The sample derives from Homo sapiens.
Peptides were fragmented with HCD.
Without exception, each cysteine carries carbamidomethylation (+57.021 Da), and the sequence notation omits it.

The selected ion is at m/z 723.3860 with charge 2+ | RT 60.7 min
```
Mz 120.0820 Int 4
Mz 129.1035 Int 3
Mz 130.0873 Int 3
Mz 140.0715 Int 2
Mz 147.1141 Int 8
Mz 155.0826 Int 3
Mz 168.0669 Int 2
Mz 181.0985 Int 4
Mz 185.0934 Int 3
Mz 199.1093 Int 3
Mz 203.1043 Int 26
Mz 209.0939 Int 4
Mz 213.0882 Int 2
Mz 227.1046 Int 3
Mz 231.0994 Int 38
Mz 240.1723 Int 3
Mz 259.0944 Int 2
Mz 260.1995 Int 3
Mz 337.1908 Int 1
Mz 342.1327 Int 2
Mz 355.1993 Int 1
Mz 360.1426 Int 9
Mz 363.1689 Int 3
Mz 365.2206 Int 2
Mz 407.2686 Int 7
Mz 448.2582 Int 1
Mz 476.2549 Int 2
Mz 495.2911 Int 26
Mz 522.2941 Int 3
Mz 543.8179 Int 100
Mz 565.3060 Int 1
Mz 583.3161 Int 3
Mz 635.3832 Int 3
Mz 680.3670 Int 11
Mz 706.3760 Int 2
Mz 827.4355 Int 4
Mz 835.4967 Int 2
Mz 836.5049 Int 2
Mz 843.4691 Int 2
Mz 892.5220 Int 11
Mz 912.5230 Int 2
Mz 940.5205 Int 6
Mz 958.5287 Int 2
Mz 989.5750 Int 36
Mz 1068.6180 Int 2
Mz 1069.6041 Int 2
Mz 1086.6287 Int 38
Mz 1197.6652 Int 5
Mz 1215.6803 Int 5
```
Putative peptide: TEEPPGLSLDFLK [confident, 99%]
Mods: none; Molecular formula: C66H104N14O22; Share of listed intensity explained: 88%; Source protein: 5-hydroxytryptamine receptor 2C (HTR2C, P28335); Order taken from the database: T1-E2, L7-S8
Peak labels:
543.8179: y10++
231.0994: b2
1086.6287: y10
989.5750: y9
203.1043: a2
495.2911: y9++
892.5220: y8
360.1426: b3
147.1141: y1
407.2686: y3
1215.6803: y11
1197.6652: y11-H2O
209.0939: int. EP-H2O
120.0820: immonium F
583.3161: int. PGLSLD
522.2941: y4
227.1046: int. EP
129.1035: y1-H2O
155.0826: int. PG
635.3832: y5
260.1995: y2
130.0873: y1-NH3
199.1093: int. EP-CO
213.0882: b2-H2O
365.2206: int. PPGL
342.1327: b3-H2O
836.5049: y7 13C
1068.6180: y10-H2O
835.4967: y7
259.0944: int. EE
1069.6041: y10-NH3
355.1993: int. PGLS